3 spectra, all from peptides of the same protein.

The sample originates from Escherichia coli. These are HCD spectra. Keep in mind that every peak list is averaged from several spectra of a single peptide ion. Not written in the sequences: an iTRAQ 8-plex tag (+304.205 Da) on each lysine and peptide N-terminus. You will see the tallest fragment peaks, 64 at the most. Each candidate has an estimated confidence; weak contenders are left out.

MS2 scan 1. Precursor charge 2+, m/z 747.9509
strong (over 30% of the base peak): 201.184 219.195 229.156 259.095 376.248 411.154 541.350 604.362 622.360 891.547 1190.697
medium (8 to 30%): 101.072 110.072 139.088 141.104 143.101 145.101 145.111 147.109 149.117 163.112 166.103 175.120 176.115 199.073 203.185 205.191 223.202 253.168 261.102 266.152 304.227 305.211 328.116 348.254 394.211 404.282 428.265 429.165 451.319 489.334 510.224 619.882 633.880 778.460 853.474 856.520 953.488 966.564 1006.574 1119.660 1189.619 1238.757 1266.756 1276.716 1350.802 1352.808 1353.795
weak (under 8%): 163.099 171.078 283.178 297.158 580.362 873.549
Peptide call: ALDIRPPAQPL [0.99]
Annotation:
m/z 891.547: y8
m/z 376.248: b1
m/z 229.156: y2
m/z 604.362: b3
m/z 622.360: y6
m/z 394.211: PPAQ internal
m/z 1119.660: y10
m/z 305.211: cleaved tag
m/z 633.880: b9++
m/z 1006.574: y9
m/z 778.460: y7
m/z 856.520: b5-NH3
m/z 489.334: b2
m/z 101.072: imm Q
m/z 1266.756: b9
m/z 1238.757: a9
m/z 266.152: PPA internal
m/z 348.254: a1
m/z 873.549: b5
m/z 297.158: PAQ internal

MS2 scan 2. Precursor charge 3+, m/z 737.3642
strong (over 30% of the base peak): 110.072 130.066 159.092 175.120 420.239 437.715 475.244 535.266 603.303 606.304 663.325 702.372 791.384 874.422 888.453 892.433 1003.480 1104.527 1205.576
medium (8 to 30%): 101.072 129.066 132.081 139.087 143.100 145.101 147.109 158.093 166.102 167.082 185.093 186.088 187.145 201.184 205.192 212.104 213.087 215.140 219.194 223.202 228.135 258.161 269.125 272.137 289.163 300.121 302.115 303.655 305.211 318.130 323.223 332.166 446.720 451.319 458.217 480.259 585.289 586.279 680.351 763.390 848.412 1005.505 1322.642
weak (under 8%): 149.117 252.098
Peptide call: DDAGQTLTTDWVQWNR [0.99]
Annotation:
m/z 159.092: imm W
m/z 535.266: b2
m/z 791.384: b5
m/z 888.453: y6
m/z 606.304: b3
m/z 603.303: y4
m/z 663.325: b4
m/z 874.422: b6-H2O
m/z 702.372: y5
m/z 1205.576: y9
m/z 175.120: y1
m/z 420.239: b1
m/z 892.433: b6
m/z 475.244: y3
m/z 1104.527: y8
m/z 1003.480: y7
m/z 101.072: imm Q
m/z 289.163: y2
m/z 187.145: TL-CO internal
m/z 186.088: GQ internal
m/z 272.137: y2-NH3
m/z 215.140: TL internal
m/z 586.279: y4-NH3
m/z 1322.642: b10
m/z 763.390: a5
m/z 129.066: AG internal
m/z 305.211: cleaved tag
m/z 302.115: DW internal
m/z 458.217: y3-NH3
m/z 228.135: VQ internal
m/z 300.121: TTD-H2O internal
m/z 158.093: y1-NH3
m/z 585.289: y4-H2O
m/z 318.130: TTD internal

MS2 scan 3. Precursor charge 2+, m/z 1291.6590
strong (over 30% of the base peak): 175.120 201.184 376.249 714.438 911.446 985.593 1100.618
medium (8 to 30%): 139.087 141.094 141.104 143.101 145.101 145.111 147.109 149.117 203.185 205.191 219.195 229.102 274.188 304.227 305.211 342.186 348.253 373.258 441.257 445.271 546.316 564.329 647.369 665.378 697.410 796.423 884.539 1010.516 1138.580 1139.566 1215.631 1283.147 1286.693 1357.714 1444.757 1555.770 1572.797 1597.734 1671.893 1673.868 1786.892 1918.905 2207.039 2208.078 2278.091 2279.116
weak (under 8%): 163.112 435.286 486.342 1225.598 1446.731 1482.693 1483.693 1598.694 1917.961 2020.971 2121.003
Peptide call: ASTTMDVQSAADDTGLPMLVVR [0.99]
Annotation:
m/z 376.249: b1
m/z 911.446: b6
m/z 985.593: y9
m/z 175.120: y1
m/z 714.438: y6
m/z 1100.618: y10
m/z 1671.893: y16
m/z 1444.757: y14
m/z 1010.516: b7
m/z 1138.580: b8
m/z 665.378: b4
m/z 305.211: cleaved tag
m/z 2208.078: y21 iso1
m/z 564.329: b3
m/z 1572.797: y15
m/z 1286.693: y12
m/z 546.316: b3-H2O
m/z 1357.714: y13
m/z 342.186: LPM internal
m/z 1786.892: y17
m/z 796.423: b5
m/z 884.539: y8
m/z 274.188: y2
m/z 2207.039: y21
m/z 445.271: b2-H2O
m/z 1597.734: b13
m/z 373.258: y3
m/z 1283.147: parent-NH3++
m/z 1555.770: y15-NH3
m/z 348.253: a1
m/z 229.102: PM internal
m/z 647.369: b4-H2O
m/z 441.257: PMLV internal
m/z 1139.566: b8 iso1
m/z 1215.631: y11
m/z 697.410: y6-NH3
m/z 486.342: y4
m/z 1917.961: y18
m/z 1483.693: b12 iso1
m/z 1225.598: b9
m/z 1482.693: b12
m/z 435.286: a2

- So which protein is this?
  Outer membrane protein assembly factor BamC (bamC, P0A903).

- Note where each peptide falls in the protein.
  ALDIRPPAQPL (79-89), DDAGQTLTTDWVQWNR (135-150), ASTTMDVQSAADDTGLPMLVVR (224-245).

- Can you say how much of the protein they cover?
  They account for 49 of the protein's 344 residues (14%).